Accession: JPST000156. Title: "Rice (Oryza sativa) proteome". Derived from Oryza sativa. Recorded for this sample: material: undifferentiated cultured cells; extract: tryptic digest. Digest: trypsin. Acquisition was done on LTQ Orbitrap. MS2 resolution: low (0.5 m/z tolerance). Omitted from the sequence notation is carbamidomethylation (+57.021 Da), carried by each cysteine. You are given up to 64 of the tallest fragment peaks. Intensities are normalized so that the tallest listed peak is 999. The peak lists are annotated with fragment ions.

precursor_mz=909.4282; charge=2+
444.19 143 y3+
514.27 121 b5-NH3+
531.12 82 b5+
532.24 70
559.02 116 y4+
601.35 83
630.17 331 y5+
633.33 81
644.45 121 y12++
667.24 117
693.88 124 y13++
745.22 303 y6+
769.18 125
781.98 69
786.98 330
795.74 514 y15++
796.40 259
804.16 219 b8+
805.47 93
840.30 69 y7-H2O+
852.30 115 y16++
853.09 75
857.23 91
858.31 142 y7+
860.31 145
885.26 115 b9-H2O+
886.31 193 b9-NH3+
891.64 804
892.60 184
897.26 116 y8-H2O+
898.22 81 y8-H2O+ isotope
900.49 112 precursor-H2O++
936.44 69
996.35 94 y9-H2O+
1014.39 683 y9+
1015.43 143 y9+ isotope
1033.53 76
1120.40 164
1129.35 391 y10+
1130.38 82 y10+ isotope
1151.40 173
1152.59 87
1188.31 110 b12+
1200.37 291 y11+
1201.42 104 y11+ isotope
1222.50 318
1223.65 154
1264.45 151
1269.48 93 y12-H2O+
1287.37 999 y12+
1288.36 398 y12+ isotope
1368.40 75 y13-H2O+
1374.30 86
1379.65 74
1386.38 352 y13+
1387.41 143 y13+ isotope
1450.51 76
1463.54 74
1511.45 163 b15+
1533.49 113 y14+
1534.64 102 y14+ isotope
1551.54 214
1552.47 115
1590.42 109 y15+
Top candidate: NIGFVSADVGLDADHCK (99%)
Modified residues: only the fixed ones | Monoisotopic mass: 1816.8414 Da | Share of listed intensity explained: 63% | Bond coverage: 14 of 16 | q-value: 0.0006 | Organism: Oryza sativa | Order taken from the database: V9-G10, C16-K17